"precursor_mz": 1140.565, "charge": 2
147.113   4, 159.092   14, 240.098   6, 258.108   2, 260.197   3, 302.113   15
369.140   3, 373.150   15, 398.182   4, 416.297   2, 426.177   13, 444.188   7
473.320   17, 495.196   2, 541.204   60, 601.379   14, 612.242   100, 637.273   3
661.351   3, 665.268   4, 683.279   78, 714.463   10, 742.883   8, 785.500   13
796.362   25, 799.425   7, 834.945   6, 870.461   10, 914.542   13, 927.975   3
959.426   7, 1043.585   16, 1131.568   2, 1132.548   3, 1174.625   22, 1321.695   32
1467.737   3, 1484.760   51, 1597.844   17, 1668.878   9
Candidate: (pyro)-QQWDAAIYFMEEALQGRLK (confidence 0.99)
Explained intensity: 98%
Bond coverage: 17 of 18
Precursor neutral mass: 2279.115 Da
Order not fixed by the main ion series: Q1-Q2
Assigned peaks:
147.113   4 "y1", 159.092   14 "W immonium", 240.098   6 "b2", 258.108   2 "internal-DAA", 260.197   3 "y2", 302.113   15 "internal-WD"
369.140   3 "n/a", 373.150   15 "internal-WDA", 398.182   4 "a3", 416.297   2 "y3", 426.177   13 "b3", 444.188   7 "internal-WDAA"
473.320   17 "y4", 495.196   2 "n/a", 541.204   60 "b4", 601.379   14 "y5", 612.242   100 "b5", 637.273   3 "n/a"
661.351   3 "y11^2", 665.268   4 "b6-H2O", 683.279   78 "b6", 714.463   10 "y6", 742.883   8 "y12^2", 785.500   13 "y7"
796.362   25 "b7", 799.425   7 "y13^2", 834.945   6 "y14^2", 870.461   10 "y15^2", 914.542   13 "y8", 927.975   3 "y16^2"
959.426   7 "b8", 1043.585   16 "y9", 1131.568   2 "n/a", 1132.548   3 "n/a", 1174.625   22 "y10", 1321.695   32 "y11"
1467.737   3 "y12-NH3", 1484.760   51 "y12", 1597.844   17 "y13", 1668.878   9 "y14"

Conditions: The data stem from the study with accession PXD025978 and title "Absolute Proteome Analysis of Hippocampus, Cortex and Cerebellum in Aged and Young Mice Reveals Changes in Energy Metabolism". The sample material stems from Mus musculus. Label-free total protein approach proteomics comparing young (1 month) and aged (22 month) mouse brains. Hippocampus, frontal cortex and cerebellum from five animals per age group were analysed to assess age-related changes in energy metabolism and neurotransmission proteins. Sample conditions: strain: C57BL/10J; extract: SDS lysate, MED FASP LysC and trypsin digest. The peptides come from proteins digested with trypsin. Acquired on Q Exactive HF with HCD.